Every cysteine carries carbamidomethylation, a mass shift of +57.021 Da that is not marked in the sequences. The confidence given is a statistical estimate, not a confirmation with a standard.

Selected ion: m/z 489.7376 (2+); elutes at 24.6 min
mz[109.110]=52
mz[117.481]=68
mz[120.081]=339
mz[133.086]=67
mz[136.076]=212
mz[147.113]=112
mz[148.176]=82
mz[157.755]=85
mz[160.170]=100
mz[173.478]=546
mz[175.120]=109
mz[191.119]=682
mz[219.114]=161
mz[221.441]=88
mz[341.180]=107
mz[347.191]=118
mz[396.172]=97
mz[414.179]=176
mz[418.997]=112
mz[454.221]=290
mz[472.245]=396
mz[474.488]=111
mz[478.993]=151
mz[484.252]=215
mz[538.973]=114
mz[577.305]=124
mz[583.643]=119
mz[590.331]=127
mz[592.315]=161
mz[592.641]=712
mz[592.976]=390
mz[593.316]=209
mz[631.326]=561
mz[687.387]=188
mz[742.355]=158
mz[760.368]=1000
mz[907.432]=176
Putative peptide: AFEFHAEK (prob. 99%)
Modified residues: none
Chemical formula: C46H63N11O13
Calculated monoisotopic mass: 977.4607 Da
Precursor mass error: -0.0 ppm
Share of listed intensity explained: 47%
Bonds covered: 6 of 7
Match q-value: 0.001
Protein: DUF1688 family protein (urg3, B6K7J6)
Measured neutral mass: 977.461 Da
Residues the ladder does not order: A6-E7
Annotated peaks: 120.081 imm(F); 147.113 y1+; 191.119 a2+; 219.114 b2+; 347.191 y3+; 414.179 EFH internal; 454.221 y7++; 484.252 y4+; 631.326 y5+; 742.355 y6-H2O+; 760.368 y6+; 907.432 y7+

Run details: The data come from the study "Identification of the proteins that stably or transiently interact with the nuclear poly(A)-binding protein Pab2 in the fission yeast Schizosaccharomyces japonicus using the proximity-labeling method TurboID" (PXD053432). Sample origin: Schizosaccharomyces japonicus. Recorded for this sample: material: vegetative cells; genotype: parental strain (untagged); treatment: no bait (parental control); extract: streptavidin enrichment of biotinylated proteins. Protein digestion was performed with trypsin. Fragmentation: HCD; instrument: Orbitrap Fusion.